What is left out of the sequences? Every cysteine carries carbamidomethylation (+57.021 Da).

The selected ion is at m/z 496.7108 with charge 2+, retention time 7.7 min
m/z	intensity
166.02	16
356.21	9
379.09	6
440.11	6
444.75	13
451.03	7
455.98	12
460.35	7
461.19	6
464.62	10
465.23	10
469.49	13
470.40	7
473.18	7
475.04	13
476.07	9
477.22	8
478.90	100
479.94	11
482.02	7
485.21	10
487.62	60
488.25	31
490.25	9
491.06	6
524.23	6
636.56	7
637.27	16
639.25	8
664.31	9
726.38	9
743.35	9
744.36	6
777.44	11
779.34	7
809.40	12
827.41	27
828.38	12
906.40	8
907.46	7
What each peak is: 166.02 (y1 +M[+15.9949]), 637.27 (y6), 356.21 (b3 +FAH), 524.23 (b5 +PA), 639.25 (b6 +D), 726.38 (b7 +S), 827.41 (b8 +T), 809.40 (b8-H2O), 487.62 (p-H2O++), 828.38 (b8 13C)
Candidates:
  FAHPADSTM[+15.9949]: almost certain
PTMs: oxidation on M9 | Theoretical neutral mass: 991.4069 Da | Error: +0.1 ppm | Matched intensity: 32% | Bond coverage: 5 of 8 | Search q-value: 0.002 | Specificity: one end was not made by the enzyme

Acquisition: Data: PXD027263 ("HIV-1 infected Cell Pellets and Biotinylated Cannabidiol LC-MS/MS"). The specimen is from Homo sapiens. The digest was prepared with trypsin. Run on Orbitrap Fusion, fragmented with CID. Expect fragment mass errors of up to 0.5 m/z.